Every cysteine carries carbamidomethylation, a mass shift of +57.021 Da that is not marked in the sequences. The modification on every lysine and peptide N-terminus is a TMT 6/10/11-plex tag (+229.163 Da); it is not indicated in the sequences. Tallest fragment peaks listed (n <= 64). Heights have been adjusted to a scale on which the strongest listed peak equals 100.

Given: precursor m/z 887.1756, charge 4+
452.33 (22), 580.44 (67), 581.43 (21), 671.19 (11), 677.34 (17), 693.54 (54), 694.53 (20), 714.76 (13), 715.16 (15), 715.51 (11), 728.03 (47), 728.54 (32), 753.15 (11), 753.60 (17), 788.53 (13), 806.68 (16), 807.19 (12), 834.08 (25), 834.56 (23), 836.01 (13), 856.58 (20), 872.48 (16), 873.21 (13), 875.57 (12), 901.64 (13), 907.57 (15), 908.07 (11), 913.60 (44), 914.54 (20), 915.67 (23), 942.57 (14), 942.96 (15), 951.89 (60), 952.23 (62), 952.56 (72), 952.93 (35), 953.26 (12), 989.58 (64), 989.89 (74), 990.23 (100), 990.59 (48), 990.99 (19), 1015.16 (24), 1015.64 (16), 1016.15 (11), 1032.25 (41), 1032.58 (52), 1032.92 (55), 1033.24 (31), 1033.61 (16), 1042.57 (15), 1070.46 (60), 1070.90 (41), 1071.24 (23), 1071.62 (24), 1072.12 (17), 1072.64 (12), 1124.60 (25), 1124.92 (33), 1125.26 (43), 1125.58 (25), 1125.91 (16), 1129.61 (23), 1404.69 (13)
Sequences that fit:
- LRPHFLSVCDPDFSQINCSEGYIQNYR with an M+1 precursor (prob. 65%)
- LRPHFLSVCDPDFSQIN(+0.98)CSEGYIQNYR (prob. 20%)
The extra dalton could be deamidation or an isotope peak.
Observed mass: 3544.673 Da (M+1 peak)
Annotated peaks, assuming the first:
* 580.44 = y4
* 989.58 = b23+++
* 693.54 = y5
* 728.03 = b10++
* 913.60 = y7
* 1032.25 = b24+++
* 834.08 = b12++
* 1124.60 = b26+++
* 1015.16 = b15++
* 1129.61 = y9
* 452.33 = y3
* 581.43 = y4 13C
* 914.54 = y7 13C
* 856.58 = y6
* 694.53 = y5 13C
* 677.34 = b15+++
* 1042.57 = y8
* 907.57 = b13++
* 715.16 = b16+++
* 753.15 = b17+++
* 715.51 = b4-H2O

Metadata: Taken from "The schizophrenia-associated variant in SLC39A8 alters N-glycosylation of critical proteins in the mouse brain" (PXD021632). The peptides come from proteins digested with trypsin. The instrument in this experiment was Orbitrap Fusion Lumos; ions were fragmented by CID. The fragment scans are low resolution (about ±0.5 m/z).